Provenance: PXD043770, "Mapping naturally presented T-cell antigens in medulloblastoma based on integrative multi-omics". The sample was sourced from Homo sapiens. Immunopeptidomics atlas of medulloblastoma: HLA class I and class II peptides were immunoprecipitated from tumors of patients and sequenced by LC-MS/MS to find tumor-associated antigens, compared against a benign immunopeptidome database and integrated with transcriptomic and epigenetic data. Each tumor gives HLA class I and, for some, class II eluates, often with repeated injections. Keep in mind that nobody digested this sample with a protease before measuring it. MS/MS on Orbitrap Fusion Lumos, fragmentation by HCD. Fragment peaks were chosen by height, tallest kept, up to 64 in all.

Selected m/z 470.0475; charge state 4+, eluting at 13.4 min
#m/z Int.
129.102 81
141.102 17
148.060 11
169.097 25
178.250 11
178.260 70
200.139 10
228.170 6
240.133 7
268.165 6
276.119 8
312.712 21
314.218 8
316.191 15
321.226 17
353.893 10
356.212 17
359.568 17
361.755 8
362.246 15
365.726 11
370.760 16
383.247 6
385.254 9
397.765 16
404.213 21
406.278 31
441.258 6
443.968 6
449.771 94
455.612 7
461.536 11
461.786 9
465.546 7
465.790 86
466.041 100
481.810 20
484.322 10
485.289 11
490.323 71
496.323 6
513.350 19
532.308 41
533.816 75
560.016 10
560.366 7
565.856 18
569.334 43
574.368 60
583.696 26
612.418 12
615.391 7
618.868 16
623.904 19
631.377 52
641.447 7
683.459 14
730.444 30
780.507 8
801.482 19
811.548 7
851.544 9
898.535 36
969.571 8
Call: KAKGKKVAPAPAVVKKQE
Chance of being right: 0.99
Molecular formula: C85H153N25O22; Cleavages seen: 16 of 17; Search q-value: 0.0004; Protein: Large ribosomal subunit protein eL8 (RPL7A, P62424); Species: Homo sapiens; Order not fixed by the main ion series: K3-G4
Peak labels:
m/z 141.102: AP-CO internal
m/z 148.060: y1
m/z 169.097: AP internal
m/z 200.139: b2
m/z 228.170: KV internal
m/z 240.133: APA internal
m/z 268.165: VAP internal
m/z 276.119: y2
m/z 312.712: b6-NH3++
m/z 314.218: KGK internal
m/z 316.191: y5++
m/z 321.226: b6++
m/z 356.212: y10+++
m/z 359.568: b11+++
m/z 361.755: b7-H2O++
m/z 362.246: b7-NH3++
m/z 365.726: y6++
m/z 370.760: b7++
m/z 383.247: b12+++
m/z 385.254: b4
m/z 397.765: b8-NH3++
m/z 404.213: y3
m/z 406.278: b8++
m/z 441.258: y8-NH3++
m/z 449.771: y8++
m/z 455.612: y13+++
m/z 465.546: p-H2O++++
m/z 465.790: p-NH3++++
m/z 466.041: p-NH3++++ isotope
m/z 481.810: b10-NH3++
m/z 484.322: VKKQ internal
m/z 485.289: y9++
m/z 490.323: b10++
m/z 496.323: b5-NH3
m/z 513.350: b5
m/z 532.308: y4
m/z 533.816: y10++
m/z 560.016: y16+++
m/z 565.856: b12-NH3++
m/z 569.334: y11++
m/z 574.368: b12++
m/z 583.696: y17+++
m/z 615.391: b13-NH3++
m/z 618.868: y12++
m/z 623.904: b13++
m/z 631.377: y5
m/z 641.447: b6
m/z 730.444: y6
m/z 801.482: y7
m/z 811.548: b8
m/z 898.535: y8
m/z 969.571: y9